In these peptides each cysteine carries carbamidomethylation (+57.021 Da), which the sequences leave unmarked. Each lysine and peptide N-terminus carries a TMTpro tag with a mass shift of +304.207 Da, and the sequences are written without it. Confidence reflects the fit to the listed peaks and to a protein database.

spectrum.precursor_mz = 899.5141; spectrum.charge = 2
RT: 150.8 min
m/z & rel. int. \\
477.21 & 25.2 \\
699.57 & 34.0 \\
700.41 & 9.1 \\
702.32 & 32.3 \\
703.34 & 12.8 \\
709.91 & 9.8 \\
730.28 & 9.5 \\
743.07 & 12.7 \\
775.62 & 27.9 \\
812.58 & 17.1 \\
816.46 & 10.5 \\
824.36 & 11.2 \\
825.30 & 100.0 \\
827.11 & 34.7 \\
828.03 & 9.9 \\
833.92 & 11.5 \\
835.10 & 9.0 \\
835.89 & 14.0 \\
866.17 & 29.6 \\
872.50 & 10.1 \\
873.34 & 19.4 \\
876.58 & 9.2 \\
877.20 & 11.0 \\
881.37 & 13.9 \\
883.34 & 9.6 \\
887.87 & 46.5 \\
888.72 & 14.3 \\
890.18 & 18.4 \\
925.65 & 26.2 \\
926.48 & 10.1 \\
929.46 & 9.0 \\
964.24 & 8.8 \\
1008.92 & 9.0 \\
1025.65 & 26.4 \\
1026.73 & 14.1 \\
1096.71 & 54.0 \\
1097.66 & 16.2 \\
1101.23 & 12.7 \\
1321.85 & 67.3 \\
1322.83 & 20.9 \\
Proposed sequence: LAPLLLGNPQPMVM [strong]
Mods: only the fixed ones; Elemental formula: C76[13C]7H141N17[15N]2O20S2; Share of listed intensity explained: 42%; Bonds covered: 6 of 13; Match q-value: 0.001; From protein: Anaphase-promoting complex subunit 1 (ANAPC1, Q9H1A4); Protein positions: 1931-1944; Protein's organism: Homo sapiens; Precursor neutral mass: 1797.014 Da; Stretches of unproven order: L1-L4, P9-Q10, P11-M14
What each peak is: y4 477.21 | b4 699.57 | b4 iso1 700.41 | y6 702.32 | y6 iso1 703.34 | b5 812.58 | y7 816.46 | y8 873.34 | b6 925.65 | b6 iso1 926.48 | b8 1096.71 | b8 iso1 1097.66 | b10 1321.85 | b10 iso1 1322.83

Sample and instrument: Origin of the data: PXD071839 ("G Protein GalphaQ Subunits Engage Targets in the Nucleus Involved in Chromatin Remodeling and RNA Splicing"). Species sampled: Homo sapiens. Proximity labeling screen to identify signaling partners of the G protein alpha subunit Galphaq in HEK293A cells using TurboID fused to wild-type or constitutively active (Q209L) Galphaq, with a plasma membrane-targeted TurboID-CaaX as a non-specific control, each in triplicate. Biotinylated proteins were captured by streptavidin and quantified by TMT10plex multiplexed LC-MS/MS. Conditions of this sample: strain: HEK293A; material: cells; extract: streptavidin pulldown of biotinylated proteins; multiplexed conditions: Galphaq(Q209L)-TurboID, Galphaq(wild type)-TurboID, TurboID-CaaX control. Digestion protease: trypsin. The fragmentation method was CID, and the measurements were made on Orbitrap Fusion. Expect fragment mass errors of up to 0.5 m/z.